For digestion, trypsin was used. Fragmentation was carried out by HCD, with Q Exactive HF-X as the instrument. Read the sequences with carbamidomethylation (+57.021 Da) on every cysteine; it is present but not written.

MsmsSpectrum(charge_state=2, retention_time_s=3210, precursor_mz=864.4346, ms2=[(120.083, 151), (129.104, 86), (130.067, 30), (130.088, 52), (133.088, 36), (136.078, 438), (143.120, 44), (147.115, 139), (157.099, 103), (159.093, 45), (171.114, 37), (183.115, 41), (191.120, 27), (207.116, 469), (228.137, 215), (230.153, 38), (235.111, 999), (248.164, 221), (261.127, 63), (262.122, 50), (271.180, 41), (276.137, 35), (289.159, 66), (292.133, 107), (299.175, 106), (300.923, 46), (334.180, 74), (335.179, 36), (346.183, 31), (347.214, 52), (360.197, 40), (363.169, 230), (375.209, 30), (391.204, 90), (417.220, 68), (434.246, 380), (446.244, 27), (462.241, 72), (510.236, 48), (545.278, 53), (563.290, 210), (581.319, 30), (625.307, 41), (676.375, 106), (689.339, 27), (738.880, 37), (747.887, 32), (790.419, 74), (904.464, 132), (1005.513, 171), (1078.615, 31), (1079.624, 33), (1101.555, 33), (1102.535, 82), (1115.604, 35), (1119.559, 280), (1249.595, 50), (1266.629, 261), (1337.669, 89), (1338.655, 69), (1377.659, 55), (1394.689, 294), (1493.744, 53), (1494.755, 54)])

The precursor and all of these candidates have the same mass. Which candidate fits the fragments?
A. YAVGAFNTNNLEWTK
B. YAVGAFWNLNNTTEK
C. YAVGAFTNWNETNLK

A, namely YAVGAFNTNNLEWTK. The number of matched b and y ions is 16 for A, 10 for B and 11 for C.

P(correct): 99%
Peak assignments:
mz,ion
120.083,imm. F
129.104,y1-H2O
130.088,y1-NH3
136.078,imm. Y
143.120,int AV-CO
147.115,y1
157.099,int VG
159.093,imm. W
171.114,int AV
207.116,a2
228.137,int NL
230.153,y2-H2O
235.111,b2
248.164,y2
262.122,int FN
276.137,int GAF
299.175,int AVGA
334.180,b3
363.169,int FNT
375.209,int VGAF
391.204,b4
417.220,y3-NH3
434.246,y3
462.241,b5
545.278,y4-H2O
563.290,y4
625.307,y10-NH3++
676.375,y5
689.339,y12-NH3++
790.419,y6
904.464,y7
1005.513,y8
1101.555,y9-H2O
1102.535,y9-NH3
1119.559,y9
1249.595,y10-NH3
1266.629,y10
1337.669,y11
1377.659,y12-NH3
1394.689,y12